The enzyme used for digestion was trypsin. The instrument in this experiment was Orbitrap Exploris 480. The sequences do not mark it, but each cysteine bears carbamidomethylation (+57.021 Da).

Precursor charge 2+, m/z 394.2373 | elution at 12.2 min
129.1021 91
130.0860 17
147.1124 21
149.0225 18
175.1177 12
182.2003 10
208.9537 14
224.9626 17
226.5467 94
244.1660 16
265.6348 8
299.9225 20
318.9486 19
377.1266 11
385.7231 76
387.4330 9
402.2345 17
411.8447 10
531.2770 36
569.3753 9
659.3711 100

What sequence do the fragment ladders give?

From precursor m/z 394.2373 and charge 2+, the neutral mass comes to 786.460 Da.

Stepping through the y ions from the C-terminus, beginning from water plus a proton (19.018):
y1 147.1124: +128.0946 = K
y2 244.1660: +97.0536 = P
y4 402.2345: +158.0685 = possibly A + S, or G + T
y5 531.2770: +129.0425 = E
y6 659.3711: +128.0941 = K
MH+ minus the last y ion: 128.10 = K

Putting the steps together: KKE{158.0685}PK. This is not a full sequence.

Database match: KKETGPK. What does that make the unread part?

158.0685: TG, 158.069 by calculation
Calculated mass 786.460 Da; observed 786.460 Da.

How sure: 0.99
Peak identities:
147.11	y1
244.17	y2
402.23	y4
531.28	y5
659.37	y6
129.10	y1-H2O
130.09	y1-NH3
385.72	parent-NH3++